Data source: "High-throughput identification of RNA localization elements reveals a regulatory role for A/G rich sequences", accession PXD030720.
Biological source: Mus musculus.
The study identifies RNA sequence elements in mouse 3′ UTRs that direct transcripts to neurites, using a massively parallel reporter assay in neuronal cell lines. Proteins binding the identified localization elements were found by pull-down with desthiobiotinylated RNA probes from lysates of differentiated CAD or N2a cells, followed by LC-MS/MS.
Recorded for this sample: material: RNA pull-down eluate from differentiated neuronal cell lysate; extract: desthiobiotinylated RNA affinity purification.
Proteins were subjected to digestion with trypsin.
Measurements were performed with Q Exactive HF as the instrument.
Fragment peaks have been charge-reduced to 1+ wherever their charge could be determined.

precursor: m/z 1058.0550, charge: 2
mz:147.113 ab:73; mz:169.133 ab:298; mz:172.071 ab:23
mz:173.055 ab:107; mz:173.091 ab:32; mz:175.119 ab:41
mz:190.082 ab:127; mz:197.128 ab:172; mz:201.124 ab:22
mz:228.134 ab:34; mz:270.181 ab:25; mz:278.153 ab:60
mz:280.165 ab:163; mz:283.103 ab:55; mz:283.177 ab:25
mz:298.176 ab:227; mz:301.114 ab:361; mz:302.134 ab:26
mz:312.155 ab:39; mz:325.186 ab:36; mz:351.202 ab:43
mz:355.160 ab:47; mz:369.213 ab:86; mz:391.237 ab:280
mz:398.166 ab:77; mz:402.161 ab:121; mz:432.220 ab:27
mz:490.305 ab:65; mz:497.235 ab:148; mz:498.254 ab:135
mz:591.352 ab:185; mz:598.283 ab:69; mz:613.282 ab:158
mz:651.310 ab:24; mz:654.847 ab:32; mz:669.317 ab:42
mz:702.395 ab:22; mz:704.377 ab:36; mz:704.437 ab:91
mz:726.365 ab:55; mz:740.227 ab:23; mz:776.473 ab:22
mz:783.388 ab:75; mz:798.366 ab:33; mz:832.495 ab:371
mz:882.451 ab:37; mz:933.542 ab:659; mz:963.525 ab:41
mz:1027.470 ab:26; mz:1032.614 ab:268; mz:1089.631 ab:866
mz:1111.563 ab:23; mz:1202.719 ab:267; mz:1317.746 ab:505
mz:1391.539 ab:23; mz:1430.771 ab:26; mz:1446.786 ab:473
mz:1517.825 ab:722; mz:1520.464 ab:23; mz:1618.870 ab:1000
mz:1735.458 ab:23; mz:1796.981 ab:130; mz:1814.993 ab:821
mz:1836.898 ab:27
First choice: DGQPVTAEDLGVTGALTVLMK - 0.99
Modified residues: none
Chemical formula: C91H155N23O32S
Calculated monoisotopic mass: 2114.0929 Da
Precursor mass error: +1.2 ppm
Explained intensity: 90%
Source protein: Monofunctional C1-tetrahydrofolate synthase, mitochondrial (Mthfd1l, Q3V3R1)
Position in protein: 638-658
Protein's organism: Mus musculus
Measured neutral mass: 2114.095 Da
Residues the ladder does not order: D1-G2, G14-A15
Ion assignments:
mz:147.113 ab:73 [y1]; mz:169.133 ab:298 [internal PV-CO]; mz:172.071 ab:23 [?]
mz:173.055 ab:107 [b2]; mz:173.091 ab:32 [internal TA]; mz:175.119 ab:41 [?]
mz:190.082 ab:127 [?]; mz:197.128 ab:172 [internal PV]; mz:201.124 ab:22 [internal VT]
mz:228.134 ab:34 [?]; mz:270.181 ab:25 [internal LGV]; mz:278.153 ab:60 [y2]
mz:280.165 ab:163 [internal PVT-H2O]; mz:283.103 ab:55 [b3-H2O]; mz:283.177 ab:25 [?]
mz:298.176 ab:227 [internal PVT]; mz:301.114 ab:361 [b3]; mz:302.134 ab:26 [internal TAE]
mz:312.155 ab:39 [?]; mz:325.186 ab:36 [internal QPV]; mz:351.202 ab:43 [?]
mz:355.160 ab:47 [?]; mz:369.213 ab:86 [internal PVTA]; mz:391.237 ab:280 [y3]
mz:398.166 ab:77 [b4]; mz:402.161 ab:121 [?]; mz:432.220 ab:27 [?]
mz:490.305 ab:65 [y4]; mz:497.235 ab:148 [b5]; mz:498.254 ab:135 [internal PVTAE]
mz:591.352 ab:185 [y5]; mz:598.283 ab:69 [b6]; mz:613.282 ab:158 [internal PVTAED]
mz:651.310 ab:24 [b7-H2O]; mz:654.847 ab:32 [?]; mz:669.317 ab:42 [b7]
mz:702.395 ab:22 [?]; mz:704.377 ab:36 [?]; mz:704.437 ab:91 [y6]
mz:726.365 ab:55 [?]; mz:740.227 ab:23 [?]; mz:776.473 ab:22 [?]
mz:783.388 ab:75 [?]; mz:798.366 ab:33 [b8]; mz:832.495 ab:371 [y8]
mz:882.451 ab:37 [?]; mz:933.542 ab:659 [y9]; mz:963.525 ab:41 [?]
mz:1027.470 ab:26 [?]; mz:1032.614 ab:268 [y10]; mz:1089.631 ab:866 [y11]
mz:1111.563 ab:23 [?]; mz:1202.719 ab:267 [y12]; mz:1317.746 ab:505 [y13]
mz:1391.539 ab:23 [?]; mz:1430.771 ab:26 [?]; mz:1446.786 ab:473 [y14]
mz:1517.825 ab:722 [y15]; mz:1520.464 ab:23 [?]; mz:1618.870 ab:1000 [y16]
mz:1735.458 ab:23 [?]; mz:1796.981 ab:130 [y18-H2O]; mz:1814.993 ab:821 [y18]
mz:1836.898 ab:27 [?]